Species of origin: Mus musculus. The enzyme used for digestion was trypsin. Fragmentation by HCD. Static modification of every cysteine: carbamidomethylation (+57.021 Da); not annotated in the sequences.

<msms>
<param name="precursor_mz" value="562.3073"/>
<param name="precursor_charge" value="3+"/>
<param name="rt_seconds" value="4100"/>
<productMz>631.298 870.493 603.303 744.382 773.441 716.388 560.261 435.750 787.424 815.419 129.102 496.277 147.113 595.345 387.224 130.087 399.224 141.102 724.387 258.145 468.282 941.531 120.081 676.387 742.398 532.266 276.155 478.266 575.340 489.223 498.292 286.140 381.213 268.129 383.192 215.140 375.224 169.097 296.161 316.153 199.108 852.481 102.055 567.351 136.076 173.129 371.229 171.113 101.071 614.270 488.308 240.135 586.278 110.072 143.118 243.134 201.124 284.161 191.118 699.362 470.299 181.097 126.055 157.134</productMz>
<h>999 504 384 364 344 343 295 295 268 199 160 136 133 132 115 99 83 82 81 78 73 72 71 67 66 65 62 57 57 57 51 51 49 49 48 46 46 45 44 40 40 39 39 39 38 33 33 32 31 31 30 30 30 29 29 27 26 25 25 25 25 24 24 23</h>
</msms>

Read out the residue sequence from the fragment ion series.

Neutral precursor mass: 1683.900 Da, from m/z 562.3073 at charge 3+.

y series, C-terminal end first, starting from the mass of water plus a proton (19.018):
y1 147.113: +128.095 = K
y2 276.155: +129.042 = E
y3 375.224: +99.069 = V
y4 488.308: +113.084 = L/I
y5 575.340: +87.032 = S
y6 676.387: +101.047 = T
y7 773.441: +97.054 = P
y8 870.493: +97.052 = P
y9 941.531: +71.038 = A
Subtract the last y ion from the whole peptide (MH+): 743.38 = an open gap

Series: b; read from: N-terminus; start: a proton (1.007):
b? 489.223: +488.216 = an open gap
b? 560.261: +71.038 = A
b? 631.298: +71.037 = A
b? 744.382: +113.084 = L/I
b? 815.419: +71.037 = A

The steps fix [488.216 Da]AALAPPTSLVEK, where a mass stands for residues that they leave open. Each L may be isoleucine.

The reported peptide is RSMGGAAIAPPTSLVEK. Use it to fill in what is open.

RSMGG weighs 488.217, for the gap of 488.216.
Whole peptide: calculated 1683.898 Da, measured 1683.900.

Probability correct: 0.99
Fragment ions: 102.055: immonium E, 129.102: y1-18, 130.087: y1-17, 141.102: int(AP-28), 147.113: y1, 169.097: int(AP), 171.113: int(PT-28), 173.129: int(SL-28), 181.097: int(PT-18), 199.108: int(PT), 201.124: int(SL), 258.145: y2-18, 268.129: int(PTS-18), 276.155: y2, 286.140: int(PTS), 296.161: int(PPT), 316.153: b7(2+), 375.224: y3, 383.192: int(PPTS), 387.224: y7(2+), 399.224: int(PTSL), 435.750: y8(2+), 470.299: y4-18, 488.308: y4, 489.223: b5, 496.277: int(PPTSL), 498.292: int(PTSLV), 532.266: a6, 560.261: b6, 575.340: y5, 595.345: int(PPTSLV), 603.303: a7, 614.270: b7-17, 631.298: b7, 676.387: y6, 716.388: a8, 744.382: b8, 773.441: y7, 787.424: a9, 815.419: b9, 852.481: y8-18, 870.493: y8, 941.531: y9